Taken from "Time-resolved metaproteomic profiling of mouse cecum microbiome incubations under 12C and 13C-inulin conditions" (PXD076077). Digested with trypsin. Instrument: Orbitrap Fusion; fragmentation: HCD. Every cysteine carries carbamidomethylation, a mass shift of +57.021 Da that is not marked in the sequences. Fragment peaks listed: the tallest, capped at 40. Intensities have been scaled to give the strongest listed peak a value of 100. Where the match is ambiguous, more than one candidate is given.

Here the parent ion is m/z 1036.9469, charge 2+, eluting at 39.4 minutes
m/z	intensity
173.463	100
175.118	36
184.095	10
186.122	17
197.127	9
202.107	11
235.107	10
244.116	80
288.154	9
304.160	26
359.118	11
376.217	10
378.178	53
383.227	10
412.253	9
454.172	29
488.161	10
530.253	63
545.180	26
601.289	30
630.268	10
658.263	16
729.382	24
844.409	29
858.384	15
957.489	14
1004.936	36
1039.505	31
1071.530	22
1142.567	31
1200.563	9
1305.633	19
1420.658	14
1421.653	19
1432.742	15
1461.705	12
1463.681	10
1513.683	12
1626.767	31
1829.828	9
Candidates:
* GDADFM(+15.99)DYANIDKAPEER	99%
Modifications: oxidation on M6
Elemental formula: C87H129N23O34S
Theoretical neutral mass: 2071.8793 Da
Share of listed intensity explained: 40%
Bond coverage: 12 of 17
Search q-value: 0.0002
Measured neutral mass: 2071.879 Da
Order not fixed by the main ion series: G1-D4, F5-M6, P15-E16
Ion assignments: 175.118 is y1+, 304.160 is y2+, 530.253 is y4+, 601.289 is y5+, 729.382 is y6+, 844.409 is y7+, 957.489 is y8+, 1071.530 is y9+, 1142.567 is y10+, 1305.633 is y11+, 1420.658 is y12+, 359.118 is b4+, 1004.936 is p-CH4SO++, 1421.653 is y12+ 13C